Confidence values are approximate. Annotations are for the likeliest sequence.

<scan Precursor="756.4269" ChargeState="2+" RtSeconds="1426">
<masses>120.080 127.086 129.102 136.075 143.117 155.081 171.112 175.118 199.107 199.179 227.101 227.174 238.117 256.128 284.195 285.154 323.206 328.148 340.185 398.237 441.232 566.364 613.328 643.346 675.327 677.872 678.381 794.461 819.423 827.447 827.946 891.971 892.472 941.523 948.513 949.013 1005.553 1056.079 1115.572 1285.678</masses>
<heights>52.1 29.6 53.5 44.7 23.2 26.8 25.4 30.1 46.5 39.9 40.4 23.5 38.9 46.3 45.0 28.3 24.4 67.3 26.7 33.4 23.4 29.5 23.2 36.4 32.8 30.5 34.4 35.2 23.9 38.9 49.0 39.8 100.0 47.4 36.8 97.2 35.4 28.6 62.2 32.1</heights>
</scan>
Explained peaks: 175.118 (y1+ +R) | 794.461 (y7+) | 941.523 (y8+ +F) | 1115.572 (y9+ +C[Propionamide]) | 1285.678 (y11+ +GI) | 643.346 (y11++) | 227.174 (b2+ +IL) | 284.195 (b3+ +G) | 199.179 (a2+) | 120.080 (F immonium)
Rank 1: ILGIC[Propionamide]FGHQIIAR
Posterior probability: 90%
Intensity explained: 26%; Bond coverage: 6 of 12; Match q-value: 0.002; Taxon: Arabidopsis thaliana; Order taken from the database: G7-A12

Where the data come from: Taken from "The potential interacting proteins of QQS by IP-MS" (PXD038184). Taxonomy: Arabidopsis thaliana. Recorded for this sample: material: anthers; time: flower stage 12-15; extract: immunoprecipitate. Digestion of the proteins employed trypsin. Fragmentation: HCD; instrument: LTQ.